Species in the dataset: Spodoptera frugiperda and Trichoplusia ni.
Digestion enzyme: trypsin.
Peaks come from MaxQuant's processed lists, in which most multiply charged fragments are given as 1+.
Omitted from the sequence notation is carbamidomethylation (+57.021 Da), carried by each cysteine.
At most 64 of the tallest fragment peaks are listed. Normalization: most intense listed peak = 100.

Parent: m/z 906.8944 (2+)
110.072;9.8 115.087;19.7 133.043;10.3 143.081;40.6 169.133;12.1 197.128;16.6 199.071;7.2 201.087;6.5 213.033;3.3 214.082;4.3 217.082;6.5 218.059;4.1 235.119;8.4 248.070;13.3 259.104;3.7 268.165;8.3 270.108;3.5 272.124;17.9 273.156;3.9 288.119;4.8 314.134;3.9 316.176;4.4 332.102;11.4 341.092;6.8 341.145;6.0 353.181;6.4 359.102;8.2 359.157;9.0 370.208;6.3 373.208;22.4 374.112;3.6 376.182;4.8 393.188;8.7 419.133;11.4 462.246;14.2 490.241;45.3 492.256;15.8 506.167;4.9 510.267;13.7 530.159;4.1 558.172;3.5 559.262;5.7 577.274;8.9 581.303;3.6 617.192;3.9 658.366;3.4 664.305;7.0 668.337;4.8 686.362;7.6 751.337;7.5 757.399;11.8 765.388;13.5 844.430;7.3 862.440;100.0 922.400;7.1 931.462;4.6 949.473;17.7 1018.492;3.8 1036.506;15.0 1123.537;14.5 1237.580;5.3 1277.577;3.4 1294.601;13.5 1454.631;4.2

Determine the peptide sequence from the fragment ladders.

The neutral mass is 1811.774 Da for the 2+ precursor at m/z 906.8944.

Take water plus a proton (19.018) as the start and read the y series from the C-terminus:
y ion 373.208: +354.190 = a stretch that the mass alone does not identify
y ion 510.267: +137.059 = H
y ion 581.303: +71.036 = A
y ion 668.337: +87.034 = S
y ion 765.388: +97.051 = P
y ion 862.440: +97.052 = P
y ion 949.473: +87.033 = S
y ion 1036.506: +87.033 = S
y ion 1123.537: +87.031 = S
y ion 1237.580: +114.043 = N
y ion 1294.601: +57.021 = G
y ion 1454.631: +160.030 = C(+57.02)
The gap from the last y ion to the whole peptide (MH+) is 358.15, which corresponds to a stretch that the mass alone does not identify

b series, N-terminal residue first, counted from a proton (1.007):
b2 143.081: +142.074 = possibly A + A
b3 272.124: +129.043 = E
b4 359.157: +87.033 = S

Combined: <gap 142.074>ESCGNSSSPPSAH<gap 354.190>. These steps give only the mass of each gap.

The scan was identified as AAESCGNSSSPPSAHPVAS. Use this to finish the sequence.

142.074: AA, 142.074 by calculation
354.190: PVAS, 354.190 by calculation
The peptide's calculated mass is 1811.774 Da.

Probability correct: 99%
Marked peaks: y4 (373.208), y5 +H (510.267), y6 +A (581.303), y7 +S (668.337), y8 +P (765.388), y9 +P (862.440), y10 +S (949.473), y11 +S (1036.506), y12 +S (1123.537), y13 +N (1237.580), y14 +G (1294.601), y15 +C (1454.631), b2 +AA (143.081), b3 +E (272.124), b4 +S (359.157), y5-18 (492.256), y9-18 (844.430), y10-18 (931.462), y11-18 (1018.492), y14-17 (1277.577), b4-18 (341.145), a2 (115.087), int. PV-28 (169.133), int. PV (197.128), int. ES-18 (199.071), int. AE (201.087), int. ES (217.082), int. CG (218.059), int. HP (235.119), int. SC (248.070), int. GNS (259.104), int. PVA (268.165), int. AES-18 (270.108), int. AES (288.119), int. CGN (332.102), int. PPSA (353.181), int. PSAH (393.188), int. SCGN (419.133), int. PPSAH (490.241), immonium H (110.072), immonium C(cam) (133.043)